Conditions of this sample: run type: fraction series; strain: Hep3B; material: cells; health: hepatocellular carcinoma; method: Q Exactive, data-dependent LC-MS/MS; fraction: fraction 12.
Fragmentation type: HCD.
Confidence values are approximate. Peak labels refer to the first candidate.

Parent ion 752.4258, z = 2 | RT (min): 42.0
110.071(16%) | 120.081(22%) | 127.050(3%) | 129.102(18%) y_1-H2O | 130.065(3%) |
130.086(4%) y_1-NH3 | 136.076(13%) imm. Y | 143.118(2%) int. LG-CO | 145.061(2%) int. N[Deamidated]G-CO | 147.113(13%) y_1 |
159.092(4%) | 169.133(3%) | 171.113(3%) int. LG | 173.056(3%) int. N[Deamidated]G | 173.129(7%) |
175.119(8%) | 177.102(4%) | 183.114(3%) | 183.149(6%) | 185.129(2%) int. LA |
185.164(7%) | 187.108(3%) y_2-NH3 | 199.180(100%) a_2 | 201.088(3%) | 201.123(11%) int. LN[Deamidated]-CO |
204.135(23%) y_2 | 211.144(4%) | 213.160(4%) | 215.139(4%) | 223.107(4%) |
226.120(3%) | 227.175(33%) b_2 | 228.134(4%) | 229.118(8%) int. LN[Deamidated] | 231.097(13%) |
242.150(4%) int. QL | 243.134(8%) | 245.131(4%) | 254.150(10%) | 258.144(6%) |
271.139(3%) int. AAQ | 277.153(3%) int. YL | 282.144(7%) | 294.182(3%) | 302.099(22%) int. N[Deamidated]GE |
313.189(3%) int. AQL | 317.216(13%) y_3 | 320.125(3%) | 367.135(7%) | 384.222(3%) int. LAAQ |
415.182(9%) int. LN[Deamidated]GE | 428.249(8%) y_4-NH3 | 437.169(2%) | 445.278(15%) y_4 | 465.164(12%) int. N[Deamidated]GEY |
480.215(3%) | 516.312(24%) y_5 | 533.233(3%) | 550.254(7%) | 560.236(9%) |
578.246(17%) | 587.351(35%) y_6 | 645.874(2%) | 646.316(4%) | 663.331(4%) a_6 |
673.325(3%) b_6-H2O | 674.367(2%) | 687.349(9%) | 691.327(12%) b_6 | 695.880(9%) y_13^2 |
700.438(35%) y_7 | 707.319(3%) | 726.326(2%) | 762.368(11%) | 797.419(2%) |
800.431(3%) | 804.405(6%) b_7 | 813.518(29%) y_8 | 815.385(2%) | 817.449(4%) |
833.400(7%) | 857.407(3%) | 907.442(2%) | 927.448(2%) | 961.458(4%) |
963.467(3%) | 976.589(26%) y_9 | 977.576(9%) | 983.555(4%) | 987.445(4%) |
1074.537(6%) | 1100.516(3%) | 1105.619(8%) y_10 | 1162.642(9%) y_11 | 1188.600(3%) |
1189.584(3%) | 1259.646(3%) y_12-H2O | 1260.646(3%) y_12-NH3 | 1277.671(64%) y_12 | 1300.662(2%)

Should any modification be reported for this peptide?
Yes. Modification list: deamidation on N3.

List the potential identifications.
- LLN[Deamidated]GEYLLAAQLGK - near certain

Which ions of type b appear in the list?
b2, b6 and b7.

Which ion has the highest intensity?
The peak at m/z 199.180 is a_2: the first 2 residues (LL), charge 1+, minus CO.

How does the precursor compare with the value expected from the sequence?
Theoretical m/z = 752.4245, thus error = +1.7 ppm.

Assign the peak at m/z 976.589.
Ion y_9 is the peak at m/z 976.589: the last 9 residues (YLLAAQLGK), charge 1+.